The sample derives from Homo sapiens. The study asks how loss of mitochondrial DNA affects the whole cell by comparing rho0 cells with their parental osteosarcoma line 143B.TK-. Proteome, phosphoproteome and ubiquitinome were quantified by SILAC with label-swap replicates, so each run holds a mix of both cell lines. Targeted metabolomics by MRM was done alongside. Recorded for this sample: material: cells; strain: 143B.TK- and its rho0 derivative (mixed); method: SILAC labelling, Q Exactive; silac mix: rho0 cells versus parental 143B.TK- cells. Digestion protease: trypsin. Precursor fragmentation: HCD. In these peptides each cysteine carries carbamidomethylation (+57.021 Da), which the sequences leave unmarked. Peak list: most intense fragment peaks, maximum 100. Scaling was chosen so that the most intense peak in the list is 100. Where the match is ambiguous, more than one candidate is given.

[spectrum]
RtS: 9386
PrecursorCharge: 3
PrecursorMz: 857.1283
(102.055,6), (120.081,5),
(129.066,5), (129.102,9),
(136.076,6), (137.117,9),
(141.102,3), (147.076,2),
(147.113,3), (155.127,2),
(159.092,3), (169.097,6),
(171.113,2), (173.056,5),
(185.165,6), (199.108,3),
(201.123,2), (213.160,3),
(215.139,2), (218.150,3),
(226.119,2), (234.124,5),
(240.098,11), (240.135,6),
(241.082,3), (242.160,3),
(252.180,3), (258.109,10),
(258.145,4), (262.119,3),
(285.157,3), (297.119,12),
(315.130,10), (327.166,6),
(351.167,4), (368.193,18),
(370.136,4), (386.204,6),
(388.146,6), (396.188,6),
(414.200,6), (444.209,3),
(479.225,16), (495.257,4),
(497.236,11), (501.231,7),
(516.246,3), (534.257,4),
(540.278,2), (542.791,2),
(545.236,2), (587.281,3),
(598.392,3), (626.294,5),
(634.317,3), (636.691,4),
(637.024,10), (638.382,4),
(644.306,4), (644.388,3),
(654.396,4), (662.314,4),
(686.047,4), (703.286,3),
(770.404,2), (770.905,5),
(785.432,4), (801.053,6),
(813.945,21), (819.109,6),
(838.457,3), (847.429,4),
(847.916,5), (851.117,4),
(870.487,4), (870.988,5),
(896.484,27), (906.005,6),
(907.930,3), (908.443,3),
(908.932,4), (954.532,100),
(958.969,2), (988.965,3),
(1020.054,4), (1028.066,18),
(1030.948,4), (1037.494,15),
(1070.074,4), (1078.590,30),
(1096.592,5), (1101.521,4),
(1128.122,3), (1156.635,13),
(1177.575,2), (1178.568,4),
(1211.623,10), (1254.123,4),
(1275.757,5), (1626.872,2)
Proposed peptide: EQGVTFPAIGSQAAEQAKASPALVAK, high
Mods: none
Formula: C113H185N31O37
Theoretical neutral mass: 2568.3548 Da
Share of listed intensity explained: 56%
Cleavages seen: 12 of 25
Protein: Signal transducing adapter molecule 1 (STAM, Q92783)
Residues: 137-162
Ions assigned: y1 at 147.113; y2 at 218.150; y6 at 598.392; y16^2 at 785.432; y17 at 1626.872; y17^2 at 813.945; y18^2 at 870.487; y19^2 at 906.005; y20^2 at 954.532; y21^2 at 1028.066; y22^2 at 1078.590; y23^2 at 1128.122; y24^2 at 1156.635; b2 at 258.109; b3 at 315.130; b4 at 414.200; b6 at 662.314; y1-H2O at 129.102; y2-NH3 at 201.123; y22-NH3^2 at 1070.074; b2-H2O at 240.098; b2-NH3 at 241.082; b3-H2O at 297.119; b4-H2O at 396.188; b5-H2O at 497.236; b6-H2O at 644.306; a1 at 102.055; a4 at 386.204; a6 at 634.317; prec-H2O^3 at 851.117; internal-PA-CO at 141.102; internal-PA at 169.097; internal-IG at 171.113; internal-LV-CO at 185.165; internal-LV at 213.160; internal-GVT-H2O at 240.135; internal-GVT at 258.145; internal-QGV at 285.157; internal-ASPA at 327.166; imm F at 120.081; y18^2 M+1 at 870.988